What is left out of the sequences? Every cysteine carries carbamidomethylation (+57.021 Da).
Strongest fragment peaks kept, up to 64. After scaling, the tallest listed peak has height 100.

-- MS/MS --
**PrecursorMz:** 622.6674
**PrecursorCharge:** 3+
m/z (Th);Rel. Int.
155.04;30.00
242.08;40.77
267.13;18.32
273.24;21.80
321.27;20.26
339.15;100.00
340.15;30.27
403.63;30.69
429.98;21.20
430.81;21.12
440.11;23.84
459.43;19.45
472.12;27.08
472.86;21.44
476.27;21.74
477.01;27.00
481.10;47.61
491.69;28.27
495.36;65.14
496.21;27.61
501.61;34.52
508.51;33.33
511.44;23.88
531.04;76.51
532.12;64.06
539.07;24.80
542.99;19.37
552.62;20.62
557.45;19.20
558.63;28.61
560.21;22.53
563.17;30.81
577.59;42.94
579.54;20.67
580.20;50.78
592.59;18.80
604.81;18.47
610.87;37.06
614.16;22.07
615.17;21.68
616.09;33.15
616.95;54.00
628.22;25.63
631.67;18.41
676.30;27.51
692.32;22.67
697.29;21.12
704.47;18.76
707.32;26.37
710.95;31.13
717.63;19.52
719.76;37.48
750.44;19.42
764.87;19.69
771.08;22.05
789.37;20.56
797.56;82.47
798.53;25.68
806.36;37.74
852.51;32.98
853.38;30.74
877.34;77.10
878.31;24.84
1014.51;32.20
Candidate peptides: {"K[+8.0142]K[+8.0142]HEEAIHAVACHPSK[+8.0142]": "secure"}
Chemical formula: C61[13C]18H128N20[15N]6O23S; Mass error: +0.6 ppm; Intensity explained: 45%; Observed mass: 1864.980 Da; Order taken from the database: H3-I7
Peak labels:
y1 155.04
y2 242.08
b2 273.24
y3 339.15
y7(2+) 403.63
y4 476.27
b8(2+) 495.36
b9(2+) 531.04
y15(3+) 577.59
b10(2+) 580.20
b11(2+) 616.09
precursor-H2O(3+) 616.95
y6 707.32
b13(2+) 764.87
y7-NH3 789.37
y14(2+) 797.56
y7 806.36
b7 852.51
y8 877.34
y8 13C 878.31
y9 1014.51

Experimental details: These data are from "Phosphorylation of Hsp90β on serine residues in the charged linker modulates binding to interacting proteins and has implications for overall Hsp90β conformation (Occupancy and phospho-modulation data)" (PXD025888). The material is from Homo sapiens. The mass spectrometer was Orbitrap Fusion. Fragments were measured at unit resolution, so match them within 0.5 m/z.